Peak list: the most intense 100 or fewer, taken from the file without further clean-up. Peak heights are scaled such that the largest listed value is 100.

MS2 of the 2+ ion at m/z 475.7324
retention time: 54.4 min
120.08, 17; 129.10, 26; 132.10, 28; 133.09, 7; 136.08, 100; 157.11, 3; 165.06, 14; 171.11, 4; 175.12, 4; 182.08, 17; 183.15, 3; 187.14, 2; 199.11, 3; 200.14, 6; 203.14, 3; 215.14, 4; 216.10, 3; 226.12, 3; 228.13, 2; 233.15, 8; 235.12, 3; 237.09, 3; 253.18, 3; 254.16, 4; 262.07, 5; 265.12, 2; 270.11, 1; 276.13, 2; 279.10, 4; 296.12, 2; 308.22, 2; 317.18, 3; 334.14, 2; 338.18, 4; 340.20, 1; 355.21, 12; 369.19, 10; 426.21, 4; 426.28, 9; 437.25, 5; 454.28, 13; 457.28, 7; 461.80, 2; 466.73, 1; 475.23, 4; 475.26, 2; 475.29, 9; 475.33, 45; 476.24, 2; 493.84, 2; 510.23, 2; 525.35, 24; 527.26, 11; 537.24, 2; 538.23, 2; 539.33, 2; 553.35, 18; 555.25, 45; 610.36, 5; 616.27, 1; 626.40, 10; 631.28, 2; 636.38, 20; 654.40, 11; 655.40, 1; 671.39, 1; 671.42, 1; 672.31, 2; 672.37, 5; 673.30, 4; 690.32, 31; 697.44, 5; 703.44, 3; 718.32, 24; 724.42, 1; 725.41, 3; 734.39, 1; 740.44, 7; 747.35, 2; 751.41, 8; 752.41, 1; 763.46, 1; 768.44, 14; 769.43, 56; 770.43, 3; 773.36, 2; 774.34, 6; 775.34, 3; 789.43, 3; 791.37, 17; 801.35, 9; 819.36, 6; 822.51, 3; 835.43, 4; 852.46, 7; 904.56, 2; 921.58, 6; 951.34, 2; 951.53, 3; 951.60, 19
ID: RPDGEYTL (high, 99%)
PTMs: none; Calculated mass: 949.4505 Da; Precursor mass error: -0.3 ppm; Cleavages seen: 6 of 7; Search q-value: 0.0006; Protein's organism: Homo sapiens
Assigned peaks: 136.08 = imm. Y | 555.25 = b5 | 690.32 = a6 | 132.10 = y1 | 718.32 = b6 | 791.37 = a7 | 527.26 = a5 | 369.19 = b3 | 801.35 = b7-H2O | 233.15 = y2 | 819.36 = b7 | 254.16 = b2 | 215.14 = y2-H2O | 426.21 = b4 | 538.23 = b5-NH3 | 537.24 = b5-H2O | 466.73 = prec-H2O²⁺ | 270.11 = int(PDG)

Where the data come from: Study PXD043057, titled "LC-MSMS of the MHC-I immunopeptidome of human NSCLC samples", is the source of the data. This one is from Homo sapiens. Experimental condition: material: lung tumor tissue; clinical group: non-small cell lung carcinoma; extract: MHC class I immunoprecipitation (W6/32), eluted peptides. A protease was not used on the sample before the peptides were measured. Analysis was carried out on orbitrap.